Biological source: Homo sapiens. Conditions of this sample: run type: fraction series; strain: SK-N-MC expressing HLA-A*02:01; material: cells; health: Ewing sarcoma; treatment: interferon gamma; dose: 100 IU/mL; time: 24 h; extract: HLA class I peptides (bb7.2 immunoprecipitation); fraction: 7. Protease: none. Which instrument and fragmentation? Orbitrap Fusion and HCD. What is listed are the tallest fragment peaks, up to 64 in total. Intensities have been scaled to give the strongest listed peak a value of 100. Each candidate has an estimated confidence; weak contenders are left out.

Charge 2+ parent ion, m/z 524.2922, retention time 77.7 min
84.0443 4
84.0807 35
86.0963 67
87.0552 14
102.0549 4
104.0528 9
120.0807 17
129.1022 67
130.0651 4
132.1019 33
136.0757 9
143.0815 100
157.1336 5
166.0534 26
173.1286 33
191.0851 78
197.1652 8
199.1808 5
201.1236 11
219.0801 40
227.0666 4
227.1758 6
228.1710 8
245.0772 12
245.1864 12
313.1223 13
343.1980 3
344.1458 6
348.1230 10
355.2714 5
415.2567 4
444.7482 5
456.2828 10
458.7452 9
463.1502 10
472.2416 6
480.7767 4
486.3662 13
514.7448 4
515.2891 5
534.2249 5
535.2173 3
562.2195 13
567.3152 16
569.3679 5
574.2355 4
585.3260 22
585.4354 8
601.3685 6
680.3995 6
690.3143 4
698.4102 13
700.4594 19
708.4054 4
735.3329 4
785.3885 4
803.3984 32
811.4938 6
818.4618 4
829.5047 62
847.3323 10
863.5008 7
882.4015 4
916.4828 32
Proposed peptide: SMEDVKILL [very high]
Formula: C46H82N10O15S
Calculated monoisotopic mass: 1046.5682 Da
Error: +1.6 ppm
Explained intensity: 58%
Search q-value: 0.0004
Taxon: Homo sapiens
Residues the ladder does not order: none
Marked peaks:
- y1, 132.1019
- y2, 245.1864
- y4, 486.3662
- y5, 585.4354
- y6, 700.4594
- y7, 829.5047
- y7++, 415.2567
- y8++, 480.7767
- b2, 219.0801
- b3, 348.1230
- b4, 463.1502
- b5, 562.2195
- b6, 690.3143
- b7, 803.3984
- b8, 916.4828
- b8++, 458.7452
- y2-H2O, 227.1758
- y7-H2O, 811.4938
- b7-H2O, 785.3885
- a2, 191.0851
- a5, 534.2249
- parent-H2O++, 515.2891
- int ED-H2O, 227.0666
- int VK, 228.1710
- int ED, 245.0772
- int DVK, 343.1980
- int EDV, 344.1458
- int KIL, 355.2714
- int DVKI, 456.2828
- int EDVK, 472.2416
- immonium E-H2O, 84.0443
- immonium K-NH3, 84.0807
- immonium L/I, 86.0963
- immonium E, 102.0549
- immonium M, 104.0528